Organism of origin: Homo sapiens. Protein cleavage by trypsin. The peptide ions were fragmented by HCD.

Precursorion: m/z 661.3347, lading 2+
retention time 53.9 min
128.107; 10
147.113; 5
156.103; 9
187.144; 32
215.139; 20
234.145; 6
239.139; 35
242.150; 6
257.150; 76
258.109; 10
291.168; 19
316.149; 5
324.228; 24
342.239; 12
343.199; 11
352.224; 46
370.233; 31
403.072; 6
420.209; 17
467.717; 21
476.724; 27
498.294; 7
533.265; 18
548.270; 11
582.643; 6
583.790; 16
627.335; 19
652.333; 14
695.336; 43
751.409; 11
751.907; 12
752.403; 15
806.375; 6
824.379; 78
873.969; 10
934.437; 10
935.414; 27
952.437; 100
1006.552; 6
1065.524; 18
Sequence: [Acetyl]-LTLQEFQEGSK 99%
PTMs: acetylation on the N-terminus
Share of listed intensity explained: 89%
Source protein: Neuronal calcium sensor 1 (NCS1, P62166)
Location: 164-174
Peak identities:
ion	m/z
y1	147.11
y2	234.15
y3	291.17
y4	420.21
y5	548.27
y6	695.34
y7	824.38
y8	952.44
y8²⁺	476.72
y9	1065.52
y9²⁺	533.27
y10²⁺	583.79
b1	156.10
b2	257.15
b3	370.23
b4	498.29
b5	627.34
y7-H2O	806.38
y8-H2O	934.44
y8-NH3	935.41
y8-H2O²⁺	467.72
b2-H2O	239.14
b3-H2O	352.22
a1	128.11
a3	342.24
precursor-H2O²⁺	652.33
int TL-CO	187.14
int TL	215.14
int LQ	242.15
int QE	258.11
int TLQ	343.20